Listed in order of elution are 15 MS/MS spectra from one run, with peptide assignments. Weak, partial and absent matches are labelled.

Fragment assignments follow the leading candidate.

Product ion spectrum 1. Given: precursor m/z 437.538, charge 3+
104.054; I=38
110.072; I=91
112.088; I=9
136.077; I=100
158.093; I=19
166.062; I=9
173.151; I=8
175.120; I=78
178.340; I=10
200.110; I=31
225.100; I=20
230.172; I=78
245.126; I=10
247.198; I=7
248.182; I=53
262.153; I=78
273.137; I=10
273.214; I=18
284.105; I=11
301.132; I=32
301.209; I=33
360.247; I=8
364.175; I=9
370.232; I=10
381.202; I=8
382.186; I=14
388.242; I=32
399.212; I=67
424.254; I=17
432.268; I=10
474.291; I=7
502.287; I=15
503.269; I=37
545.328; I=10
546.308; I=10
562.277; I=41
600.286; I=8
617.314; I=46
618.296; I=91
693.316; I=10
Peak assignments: 175.120 is y1 +R | 262.153 is y2 +S | 399.212 is y3 +H | 200.110 is y3(2+) | 562.277 is y4 +Y | 693.316 is y5 +M | 301.209 is b1 +(tmt)-A | 388.242 is b2 +S | 503.269 is b3 +N(deam) | 618.296 is b4 +D | 158.093 is y1-17 | 245.126 is y2-17 | 381.202 is y3-18 | 382.186 is y3-17 | 370.232 is b2-18 | 600.286 is b4-18 | 273.214 is a1 | 360.247 is a2 | 225.100 is internal HS | 273.137 is internal YH-28 | 301.132 is internal YH | 104.054 is imm(M) | 110.072 is imm(H) | 112.088 is imm(R-17) | 136.077 is imm(Y) | 230.172 is whole tag
Hits:
#1 (tmt)-ASN(deam)DMYHSR	strong, 95%
Modified residues: a TMT 6/10/11-plex tag on the N-terminus and deamidation on N3
Calculated monoisotopic mass: 1309.5924 Da
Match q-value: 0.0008
Protein match: Cystatin-C (CST3, P01034)
Observed mass: 1309.592 Da

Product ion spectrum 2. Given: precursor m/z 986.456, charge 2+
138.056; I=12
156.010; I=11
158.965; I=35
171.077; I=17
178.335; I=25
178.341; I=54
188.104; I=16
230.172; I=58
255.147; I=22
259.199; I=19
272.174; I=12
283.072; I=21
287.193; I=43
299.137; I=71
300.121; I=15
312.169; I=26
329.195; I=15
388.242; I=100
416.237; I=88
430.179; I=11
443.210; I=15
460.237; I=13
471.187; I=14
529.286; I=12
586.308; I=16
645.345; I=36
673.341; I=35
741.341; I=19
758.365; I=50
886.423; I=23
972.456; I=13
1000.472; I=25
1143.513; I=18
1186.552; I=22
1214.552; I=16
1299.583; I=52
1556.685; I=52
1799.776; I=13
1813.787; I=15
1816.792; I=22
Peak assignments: 272.174 is y2 +PR | 329.195 is y3 +G | 460.237 is y4 +M | 758.365 is y7 +P(ox)GQ | 886.423 is y9 +GA | 1000.472 is y10 +N | 1299.583 is y13 +P(ox)GE | 1556.685 is y16 +P(ox)GS | 287.193 is b1 +(tmt)-G | 416.237 is b2 +E | 529.286 is b3 +P(ox) | 586.308 is b4 +G | 673.341 is b5 +S | 972.456 is b8 +P(ox)GE | 1143.513 is b10 +NG | 1214.552 is b11 +A | 255.147 is y2-17 | 312.169 is y3-17 | 443.210 is y4-17 | 741.341 is y7-17 | 259.199 is a1 | 388.242 is a2 | 645.345 is a5 | 171.077 is internal P(ox)G | 299.137 is internal P(ox)GQ | 300.121 is internal EP(ox)G | 430.179 is internal P(ox)GQM | 471.187 is internal P(ox)GENG | 230.172 is whole tag
Hits:
#1 (tmt)-GEP(ox)GSP(ox)GENGAP(ox)GQMGPR	moderate, 75%
#2 other	very weak, 25%
Observed mass: 1970.897 Da

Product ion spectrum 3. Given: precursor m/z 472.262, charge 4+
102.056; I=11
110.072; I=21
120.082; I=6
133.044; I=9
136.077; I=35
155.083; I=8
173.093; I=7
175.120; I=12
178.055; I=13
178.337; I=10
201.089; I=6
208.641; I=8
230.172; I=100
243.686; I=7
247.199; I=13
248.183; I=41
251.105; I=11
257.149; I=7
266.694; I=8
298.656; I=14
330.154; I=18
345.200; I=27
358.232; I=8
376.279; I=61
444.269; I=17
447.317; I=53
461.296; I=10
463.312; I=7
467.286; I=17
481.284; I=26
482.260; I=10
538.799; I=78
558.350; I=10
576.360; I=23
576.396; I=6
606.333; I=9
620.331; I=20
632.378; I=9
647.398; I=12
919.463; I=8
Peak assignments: 376.279 is y1 +K(tmt) | 447.317 is y2 +A | 576.360 is y3 +E | 647.398 is y4 +A | 345.200 is b1 +(tmt)-D | 444.269 is b2 +V | 481.284 is b4(2+) +C(cam)K(tmt) | 538.799 is b5(2+) +N(deam) | 620.331 is b6(2+) +Y | 558.350 is y3-18 | 173.093 is internal AE-28 | 201.089 is internal AE | 102.056 is imm(E) | 133.044 is imm(C(cam)) | 136.077 is imm(Y) | 230.172 is whole tag
Hits:
#1 (tmt)-DVC(cam)K(tmt)N(deam)YAEAK(tmt)	very strong, 99%
Modified residues: a TMT 6/10/11-plex tag on the N-terminus, carbamidomethylation on C3, a TMT 6/10/11-plex tag on K4, deamidation on N5 and a TMT 6/10/11-plex tag on K10
Calculated monoisotopic mass: 1885.0224 Da
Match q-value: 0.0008
Protein match: Albumin (ALB, P02768)
Observed mass: 1885.019 Da

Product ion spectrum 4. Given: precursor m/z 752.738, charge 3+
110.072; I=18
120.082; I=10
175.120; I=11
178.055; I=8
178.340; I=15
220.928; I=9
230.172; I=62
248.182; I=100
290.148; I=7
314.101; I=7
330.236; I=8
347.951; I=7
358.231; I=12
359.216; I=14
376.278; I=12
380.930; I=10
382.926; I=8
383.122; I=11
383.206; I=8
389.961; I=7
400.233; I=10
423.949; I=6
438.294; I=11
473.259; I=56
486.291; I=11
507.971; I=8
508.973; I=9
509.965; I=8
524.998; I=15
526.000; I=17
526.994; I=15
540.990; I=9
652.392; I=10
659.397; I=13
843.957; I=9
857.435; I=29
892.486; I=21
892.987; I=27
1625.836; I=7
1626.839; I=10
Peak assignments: 376.278 is y1 +K(tmt) | 843.957 is y14(2+) | 892.486 is y15(2+) +P | 358.231 is b1 +(tmt)-Q | 473.259 is b2 +D | 330.236 is a1 | 110.072 is imm(H) | 230.172 is whole tag | 892.987 is y15(2+) 13C
Hits:
#1 (tmt)-QDPPSVVVTSHQAPGEK(tmt) and a sodium ion in place of a proton (+21.982 Da), position not fixed by the fragments	weak, 40%
#2 other	weak, 60%
Observed mass: 2255.192 Da

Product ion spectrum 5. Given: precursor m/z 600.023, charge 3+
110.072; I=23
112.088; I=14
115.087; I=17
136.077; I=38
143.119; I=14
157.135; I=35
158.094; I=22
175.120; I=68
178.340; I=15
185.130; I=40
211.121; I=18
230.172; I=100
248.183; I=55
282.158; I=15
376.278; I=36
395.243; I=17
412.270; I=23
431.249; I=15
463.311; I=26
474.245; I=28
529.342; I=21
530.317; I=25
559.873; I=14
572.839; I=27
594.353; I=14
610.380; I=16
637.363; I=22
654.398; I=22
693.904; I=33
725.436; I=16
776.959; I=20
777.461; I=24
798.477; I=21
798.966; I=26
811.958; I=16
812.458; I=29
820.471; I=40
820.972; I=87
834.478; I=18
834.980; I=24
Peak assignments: 175.120 is y1 +R | 474.245 is y5 | 572.839 is y9(2+) | 637.363 is y10(2+) +E | 693.904 is y11(2+) +L | 185.130 is b2 +LA | 412.270 is b4 +AR | 654.398 is b6 +LE | 725.436 is b7 +A | 776.959 is b13(2+) | 158.094 is y1-17 | 798.966 is y13-17(2+) | 834.478 is y14-17(2+) | 395.243 is b4-17 | 157.135 is a2 | 594.353 is prec-17(3+) | 112.088 is imm(R-17) | 230.172 is whole tag | 777.461 is b13(2+) 13C | 834.980 is y14-17(2+) 13C
Hits:
#1 LAARLEALK(tmt)ENGGAR	very strong, 99%
Modified residues: a TMT 6/10/11-plex tag on K9
Calculated monoisotopic mass: 1797.0424 Da
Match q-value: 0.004
Protein match: Apolipoprotein A-I (APOA1, P02647)
Observed mass: 1797.047 Da

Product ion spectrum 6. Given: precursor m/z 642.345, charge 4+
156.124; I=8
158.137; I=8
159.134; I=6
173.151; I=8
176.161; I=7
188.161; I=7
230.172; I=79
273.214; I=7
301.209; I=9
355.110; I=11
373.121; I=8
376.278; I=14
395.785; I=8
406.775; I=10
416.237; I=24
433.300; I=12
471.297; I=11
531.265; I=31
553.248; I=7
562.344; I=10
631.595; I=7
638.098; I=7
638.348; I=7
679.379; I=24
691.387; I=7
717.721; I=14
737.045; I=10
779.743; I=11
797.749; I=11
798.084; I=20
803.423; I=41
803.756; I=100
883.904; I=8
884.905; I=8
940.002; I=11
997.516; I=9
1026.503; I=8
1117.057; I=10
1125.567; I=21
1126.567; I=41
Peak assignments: 376.278 is y1 +K(tmt) | 395.785 is y3(2+) +GK(tmt) | 679.379 is y11(3+) | 717.721 is y12(3+) +D | 301.209 is b1 +(tmt)-A | 416.237 is b2 +D | 531.265 is b3 +D | 273.214 is a1 | 638.098 is prec-17(4+) | 230.172 is whole tag | 638.348 is prec-17(4+) 13C
Hits:
#1 (tmt)-ADDK(tmt)ETC(cam)FAEEGK(tmt)K(tmt) + a sodium ion in place of a proton (+21.982 Da) (site open)	weak, 40%
#2 other	weak, 60%
Observed mass: 2565.351 Da

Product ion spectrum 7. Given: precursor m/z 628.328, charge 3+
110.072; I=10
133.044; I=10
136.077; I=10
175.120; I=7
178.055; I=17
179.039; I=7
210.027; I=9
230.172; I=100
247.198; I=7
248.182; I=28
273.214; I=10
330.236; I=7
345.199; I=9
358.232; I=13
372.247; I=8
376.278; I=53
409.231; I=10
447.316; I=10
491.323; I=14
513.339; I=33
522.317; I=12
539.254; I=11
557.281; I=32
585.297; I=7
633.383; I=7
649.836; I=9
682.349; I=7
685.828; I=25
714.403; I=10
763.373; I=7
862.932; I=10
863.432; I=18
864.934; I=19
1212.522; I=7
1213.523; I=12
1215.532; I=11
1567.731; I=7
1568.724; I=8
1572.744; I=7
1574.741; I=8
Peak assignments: 376.278 is y1 +K(tmt) | 513.339 is y2 +H | 585.297 is y7(2+) | 358.232 is b1 +(tmt)-Q | 714.403 is b4 +LNE | 330.236 is a1 | 110.072 is imm(H) | 136.077 is imm(Y) | 230.172 is whole tag
Hits:
#1 (tmt)-QLNEINYEDHK(tmt) plus a sodium ion in place of a proton (+21.982 Da), site not determined	weak, 40%
#2 other	weak, 60%
Observed mass: 1881.962 Da

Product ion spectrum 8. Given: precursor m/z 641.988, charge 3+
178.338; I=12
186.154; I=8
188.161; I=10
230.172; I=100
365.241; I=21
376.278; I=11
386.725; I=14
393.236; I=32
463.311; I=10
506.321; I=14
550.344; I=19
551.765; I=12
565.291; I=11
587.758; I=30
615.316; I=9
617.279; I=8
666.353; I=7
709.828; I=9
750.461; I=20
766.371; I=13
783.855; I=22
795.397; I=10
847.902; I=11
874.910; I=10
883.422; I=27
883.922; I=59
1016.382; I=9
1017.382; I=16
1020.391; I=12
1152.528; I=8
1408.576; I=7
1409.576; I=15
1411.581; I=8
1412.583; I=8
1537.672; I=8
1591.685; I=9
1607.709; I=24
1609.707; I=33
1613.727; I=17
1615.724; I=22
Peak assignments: 376.278 is y1 +K(tmt) | 463.311 is y2 +S | 550.344 is y3 +S | 750.461 is y5 +SI | 565.291 is y8(2+) +NQD(na) | 709.828 is y10(2+) +C(cam)E | 766.371 is y11(2+) +I | 393.236 is b1 +(tmt)-Y | 506.321 is b2 +I | 666.353 is b3 +C(cam) | 795.397 is b4 +E | 365.241 is a1 | 230.172 is whole tag
Hits:
#1 (tmt)-YIC(cam)ENQDSISSK(tmt), carrying a sodium ion in place of a proton (+21.982 Da) at an undetermined site	strong, 90%
Protein match: Albumin (ALB, P02768)
Observed mass: 1922.942 Da

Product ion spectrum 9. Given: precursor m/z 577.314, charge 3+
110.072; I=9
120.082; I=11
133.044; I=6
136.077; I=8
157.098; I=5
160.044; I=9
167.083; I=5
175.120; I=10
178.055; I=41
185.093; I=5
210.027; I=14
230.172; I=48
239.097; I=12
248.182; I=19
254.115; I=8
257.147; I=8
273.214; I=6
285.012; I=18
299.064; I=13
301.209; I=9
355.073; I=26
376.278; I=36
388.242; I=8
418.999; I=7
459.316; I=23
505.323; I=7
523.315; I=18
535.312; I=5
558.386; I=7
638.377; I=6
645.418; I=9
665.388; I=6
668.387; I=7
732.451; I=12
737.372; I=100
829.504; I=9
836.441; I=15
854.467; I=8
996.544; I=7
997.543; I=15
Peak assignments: 376.278 is y1 +K(tmt) | 523.315 is y2 +M(ox) | 388.242 is b2 +(tmt)-GT | 535.312 is b3 +F | 737.372 is b5 +SD | 836.441 is b6 +V | 459.316 is y2-64 | 558.386 is y3-64 | 645.418 is y4-64 | 732.451 is y5-64 | 829.504 is y6-64 | 120.082 is imm(F) | 230.172 is whole tag
Hits:
#1 (tmt)-GTFSDVPSSVM(ox)K(tmt) with an M+1 precursor	very strong, 99%
Modified residues: a TMT 6/10/11-plex tag on the N-terminus, oxidation on M11 and a TMT 6/10/11-plex tag on K12
Calculated monoisotopic mass: 1727.9170 Da
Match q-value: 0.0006
Observed mass: 1728.920 Da (M+1 peak)

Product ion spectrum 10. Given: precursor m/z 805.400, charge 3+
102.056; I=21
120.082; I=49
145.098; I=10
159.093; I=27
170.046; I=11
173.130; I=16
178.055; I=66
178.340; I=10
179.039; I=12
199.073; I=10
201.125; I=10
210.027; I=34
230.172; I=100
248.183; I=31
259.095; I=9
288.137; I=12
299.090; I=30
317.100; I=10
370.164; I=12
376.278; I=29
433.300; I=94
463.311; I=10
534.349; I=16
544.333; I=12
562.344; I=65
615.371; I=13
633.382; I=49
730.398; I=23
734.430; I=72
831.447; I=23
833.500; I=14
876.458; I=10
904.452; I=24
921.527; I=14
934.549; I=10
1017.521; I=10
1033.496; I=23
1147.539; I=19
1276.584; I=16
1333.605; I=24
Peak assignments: 376.278 is y1 +K(tmt) | 433.300 is y2 +G | 562.344 is y3 +E | 633.382 is y4 +A | 734.430 is y5 +T | 833.500 is y6 +V | 934.549 is y7 +T | 904.452 is b5 | 1033.496 is b6 +E | 1147.539 is b7 +N | 1276.584 is b8 +E | 1333.605 is b9 +G | 544.333 is y3-18 | 615.371 is y4-18 | 876.458 is a5 | 173.130 is internal TV-28 | 201.125 is internal TV | 259.095 is internal EE | 102.056 is imm(E) | 120.082 is imm(F) | 230.172 is whole tag
Hits:
#1 (tmt)-SEETK(succ)ENEGFTVTAEGK(tmt)	strong, 90%
Modified residues: a TMT 6/10/11-plex tag on the N-terminus, succinylation on K5 and a TMT 6/10/11-plex tag on K17
Calculated monoisotopic mass: 2413.1902 Da
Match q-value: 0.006
Protein match: Complement C3 (C3, P01024)
Observed mass: 2413.178 Da

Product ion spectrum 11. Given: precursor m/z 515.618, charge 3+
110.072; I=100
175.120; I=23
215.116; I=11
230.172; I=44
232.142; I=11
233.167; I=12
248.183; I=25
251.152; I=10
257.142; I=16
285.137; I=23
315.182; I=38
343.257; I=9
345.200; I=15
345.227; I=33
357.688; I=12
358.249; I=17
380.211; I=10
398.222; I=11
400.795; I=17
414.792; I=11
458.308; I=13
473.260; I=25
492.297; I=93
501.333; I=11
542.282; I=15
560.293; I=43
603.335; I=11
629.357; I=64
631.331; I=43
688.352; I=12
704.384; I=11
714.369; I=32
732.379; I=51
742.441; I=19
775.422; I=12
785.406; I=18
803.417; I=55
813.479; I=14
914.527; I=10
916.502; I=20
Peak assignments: 175.120 is y1 +R | 232.142 is y2 +G | 345.227 is y3 +L | 492.297 is y4 +F | 629.357 is y5 +H | 315.182 is y5(2+) | 742.441 is y6 +L | 813.479 is y7 +A | 914.527 is y8 +T | 345.200 is b1 +(tmt)-D | 473.260 is b2 +Q | 560.293 is b3 +S | 631.331 is b4 +A | 732.379 is b5 +T | 803.417 is b6 +A | 916.502 is b7 +L | 215.116 is y2-17 | 542.282 is b3-18 | 714.369 is b5-18 | 785.406 is b6-18 | 603.335 is a4 | 704.384 is a5 | 775.422 is a6 | 251.152 is internal LH | 257.142 is internal HF-28 | 285.137 is internal HF | 398.222 is internal LHF | 110.072 is imm(H) | 230.172 is whole tag
Hits:
#1 (tmt)-DQSATALHFLGR	very strong, 99%
Modified residues: a TMT 6/10/11-plex tag on the N-terminus
Calculated monoisotopic mass: 1543.8310 Da
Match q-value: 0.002
Protein match: Angiotensinogen (AGT, P01019)
Observed mass: 1543.832 Da

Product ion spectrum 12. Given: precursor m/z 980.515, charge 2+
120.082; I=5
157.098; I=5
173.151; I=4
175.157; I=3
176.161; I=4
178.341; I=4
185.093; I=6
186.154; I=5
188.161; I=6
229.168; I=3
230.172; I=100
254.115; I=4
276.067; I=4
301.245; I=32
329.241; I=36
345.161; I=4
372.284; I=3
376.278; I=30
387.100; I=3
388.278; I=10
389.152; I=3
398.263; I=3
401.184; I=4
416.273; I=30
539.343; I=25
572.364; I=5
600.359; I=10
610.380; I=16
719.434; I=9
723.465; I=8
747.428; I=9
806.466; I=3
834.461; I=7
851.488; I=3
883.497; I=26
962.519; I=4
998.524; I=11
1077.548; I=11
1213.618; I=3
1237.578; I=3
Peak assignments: 376.278 is y1 +K(tmt) | 539.343 is y2 +Y | 610.380 is y3 +A | 723.465 is y4 +L | 883.497 is y5 +C(cam) | 998.524 is y6 +N(deam) | 1213.618 is y8 +SQ | 329.241 is b1 +(tmt)-V | 416.273 is b2 +S | 600.359 is b4 +PS | 747.428 is b5 +F | 834.461 is b6 +S | 962.519 is b7 +Q | 1077.548 is b8 +N(deam) | 1237.578 is b9 +C(cam) | 398.263 is b2-18 | 301.245 is a1 | 388.278 is a2 | 572.364 is a4 | 719.434 is a5 | 806.466 is a6 | 157.098 is internal SP-28 | 185.093 is internal SP | 276.067 is internal N(deam)C(cam) | 345.161 is internal C(cam)LA | 389.152 is internal N(deam)C(cam)L | 120.082 is imm(F) | 230.172 is whole tag
Hits:
#1 (tmt)-VSPSFSQN(deam)C(cam)LAYK(tmt)	very strong, 99%
Modified residues: a TMT 6/10/11-plex tag on the N-terminus, deamidation on N8, carbamidomethylation on C9 and a TMT 6/10/11-plex tag on K13
Calculated monoisotopic mass: 1959.0177 Da
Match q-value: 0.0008
Protein match: Autotaxin (ENPP2, Q13822)
Observed mass: 1959.015 Da

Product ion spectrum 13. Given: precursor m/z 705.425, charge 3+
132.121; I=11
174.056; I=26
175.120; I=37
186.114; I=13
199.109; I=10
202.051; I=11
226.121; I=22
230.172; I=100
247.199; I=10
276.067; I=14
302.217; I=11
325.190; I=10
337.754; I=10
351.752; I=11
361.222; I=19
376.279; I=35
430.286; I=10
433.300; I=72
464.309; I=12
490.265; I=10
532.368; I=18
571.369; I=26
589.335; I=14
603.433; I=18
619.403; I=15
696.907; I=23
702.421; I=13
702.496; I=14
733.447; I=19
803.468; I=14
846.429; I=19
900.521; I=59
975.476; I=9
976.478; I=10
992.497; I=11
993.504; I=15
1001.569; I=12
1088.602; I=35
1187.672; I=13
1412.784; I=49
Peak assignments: none
Hits: unidentified
Observed mass: 2113.253 Da

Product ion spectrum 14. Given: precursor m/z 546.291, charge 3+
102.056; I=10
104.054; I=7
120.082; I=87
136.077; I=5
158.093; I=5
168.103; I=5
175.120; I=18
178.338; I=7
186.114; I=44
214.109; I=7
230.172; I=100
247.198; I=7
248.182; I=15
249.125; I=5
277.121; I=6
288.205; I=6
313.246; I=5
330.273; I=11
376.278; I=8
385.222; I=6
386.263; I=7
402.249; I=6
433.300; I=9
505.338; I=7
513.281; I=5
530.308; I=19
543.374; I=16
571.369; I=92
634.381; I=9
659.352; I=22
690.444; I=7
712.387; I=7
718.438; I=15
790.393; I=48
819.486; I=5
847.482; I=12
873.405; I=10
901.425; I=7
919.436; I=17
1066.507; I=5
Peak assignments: 175.120 is y1 +R | 288.205 is y2 +L | 402.249 is y3 +N | 530.308 is y4 +Q | 659.352 is y5 +E | 790.393 is y6 +M | 919.436 is y7 +E | 1066.507 is y8 +F | 571.369 is b2 +(tmt)-IK(succ) | 718.438 is b3 +F | 847.482 is b4 +E | 158.093 is y1-17 | 385.222 is y3-17 | 513.281 is y4-17 | 901.425 is y7-18 | 543.374 is a2 | 690.444 is a3 | 819.486 is a4 | 249.125 is internal FE-28 | 277.121 is internal FE | 102.056 is imm(E) | 104.054 is imm(M) | 120.082 is imm(F) | 230.172 is whole tag
Hits:
#1 (tmt)-IK(succ)FEMEQNLR	strong, 90%
Modified residues: a TMT 6/10/11-plex tag on the N-terminus and succinylation on K2
Calculated monoisotopic mass: 1635.8493 Da
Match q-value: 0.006
Protein match: Keratin, type I cytoskeletal 9 (KRT9, P35527)
Observed mass: 1635.851 Da

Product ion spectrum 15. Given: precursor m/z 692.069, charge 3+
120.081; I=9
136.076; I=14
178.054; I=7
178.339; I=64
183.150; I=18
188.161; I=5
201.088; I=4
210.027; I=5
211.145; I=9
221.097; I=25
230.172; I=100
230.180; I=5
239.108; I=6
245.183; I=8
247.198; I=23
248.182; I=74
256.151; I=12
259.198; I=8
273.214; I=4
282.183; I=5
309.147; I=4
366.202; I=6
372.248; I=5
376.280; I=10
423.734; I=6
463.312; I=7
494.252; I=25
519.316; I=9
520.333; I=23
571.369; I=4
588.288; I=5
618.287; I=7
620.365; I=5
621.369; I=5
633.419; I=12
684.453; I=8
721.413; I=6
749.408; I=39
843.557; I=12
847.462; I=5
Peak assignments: 376.280 is y1 +K(tmt) | 463.312 is y2 +S | 520.333 is y3 +G | 633.419 is y4 +L | 843.557 is y6 +PL | 372.248 is b2 +(tmt)-AA | 519.316 is b3 +F | 620.365 is b4 +T | 749.408 is b5 +E | 273.214 is a1 | 721.413 is a5 | 282.183 is internal PLA | 120.081 is imm(F) | 230.172 is whole tag | 621.369 is b4 13C
Hits:
#1 (tmt)-AAFTEPLAEAPLLGSK(tmt) with an M+1 precursor	very strong, 99%
Modified residues: a TMT 6/10/11-plex tag on the N-terminus and a TMT 6/10/11-plex tag on K16
Calculated monoisotopic mass: 2072.1923 Da
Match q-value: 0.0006
Protein match: Isoform 6 of Cadherin-23 (CDH23, Q9H251-6)
Observed mass: 2073.185 Da (M+1 peak)

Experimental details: Species listed for the study: Homo sapiens and Rattus norvegicus. Digestion protease: trypsin. Setup: Orbitrap Fusion Lumos, HCD.